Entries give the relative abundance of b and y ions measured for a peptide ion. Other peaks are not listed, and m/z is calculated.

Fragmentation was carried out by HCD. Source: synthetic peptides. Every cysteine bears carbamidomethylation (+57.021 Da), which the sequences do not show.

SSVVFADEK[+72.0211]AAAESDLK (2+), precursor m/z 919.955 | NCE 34
147.113 ... 117 <y1+>
175.071 ... 114 <b2+>
260.197 ... 325 <y2+>
274.140 ... 999 <b3+>
373.208 ... 350 <b4+>
375.224 ... 102 <y3+>
462.256 ... 393 <y4+>
520.277 ... 44 <b5+>
591.298 ... 335 <y5+>
662.336 ... 550 <y6+>
706.341 ... 51 <b7+>
733.373 ... 642 <y7+>
804.410 ... 713 <y8+>
835.383 ... 431 <b8+>
1004.526 ... 379 <y9+>
1133.568 ... 312 <y10+>
1177.573 ... 208 <b11+>
1248.595 ... 677 <y11+>
1248.611 ... 677 <b12+>
1319.633 ... 779 <y12+>
1466.701 ... 772 <y13+>
1565.769 ... 159 <y14+>

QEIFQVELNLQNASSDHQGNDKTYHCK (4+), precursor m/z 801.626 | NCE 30
147.113 ... 60 <y1+>
258.108 ... 300 <b2+>
307.143 ... 240 <y2+>
371.193 ... 190 <b3+>
444.202 ... 70 <y3+>
518.261 ... 70 <b4+>
607.266 ... 50 <y4+>
646.320 ... 190 <b5+>
694.312 ... 270 <y11++>
708.313 ... 90 <y5+>
745.388 ... 210 <b6+>
795.342 ... 210 <y13++>
836.408 ... 180 <y6+>
838.858 ... 509 <y14++>
874.376 ... 460 <y15++>
931.398 ... 999 <y16++>
995.427 ... 470 <y17++>
1051.969 ... 300 <y18++>
1101.557 ... 170 <b9+>
1108.990 ... 330 <y19++>
1122.500 ... 160 <y9+>
1165.533 ... 160 <y20++>
1230.054 ... 60 <y21++>

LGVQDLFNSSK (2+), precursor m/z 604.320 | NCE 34
147.113 ... 122 <y1+>
171.113 ... 313 <b2+>
234.145 ... 129 <y2+>
270.181 ... 137 <b3+>
321.177 ... 270 <y3+>
348.190 ... 14 <y6++>
398.240 ... 52 <b4+>
435.220 ... 454 <y4+>
469.733 ... 33 <y8++>
513.267 ... 62 <b5+>
519.267 ... 26 <y9++>
582.288 ... 558 <y5+>
695.372 ... 466 <y6+>
810.399 ... 999 <y7+>
938.458 ... 732 <y8+>
1037.526 ... 124 <y9+>
1094.548 ... 632 <y10+>

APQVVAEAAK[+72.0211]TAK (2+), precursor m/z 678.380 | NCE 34
147.113 ... 171 <y1+>
169.097 ... 160 <b2+>
218.150 ... 53 <y2+>
297.156 ... 343 <b3+>
319.198 ... 217 <y3+>
396.224 ... 377 <b4+>
495.293 ... 107 <b5+>
519.314 ... 180 <y4+>
566.330 ... 25 <b6+>
590.351 ... 129 <y5+>
642.862 ... 158 <y12++>
661.388 ... 205 <y6+>
766.409 ... 32 <b8+>
790.430 ... 321 <y7+>
861.468 ... 847 <y8+>
960.536 ... 999 <y9+>
1059.604 ... 479 <y10+>
1187.663 ... 182 <y11+>

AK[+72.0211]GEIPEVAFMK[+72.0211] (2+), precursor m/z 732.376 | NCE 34
219.134 ... 999 <y1+>
272.160 ... 336 <b2+>
329.182 ... 86 <b3+>
350.174 ... 782 <y2+>
448.740 ... 54 <b8++>
458.225 ... 254 <b4+>
497.243 ... 155 <y3+>
571.309 ... 170 <b5+>
668.361 ... 80 <b6+>
797.404 ... 237 <b7+>
893.444 ... 80 <y7+>
896.472 ... 125 <b8+>
967.509 ... 70 <b9+>

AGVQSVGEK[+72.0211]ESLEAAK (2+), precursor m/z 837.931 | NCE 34
147.113 ... 188 <y1+>
218.150 ... 185 <y2+>
228.134 ... 524 <b3+>
289.187 ... 232 <y3+>
356.193 ... 117 <b4+>
418.230 ... 248 <y4+>
443.225 ... 94 <b5+>
531.314 ... 108 <y5+>
618.346 ... 298 <y6+>
747.388 ... 169 <y7+>
947.504 ... 287 <y8+>
1076.547 ... 165 <y9+>
1133.568 ... 999 <y10+>
1232.637 ... 279 <y11+>
1319.669 ... 422 <y12+>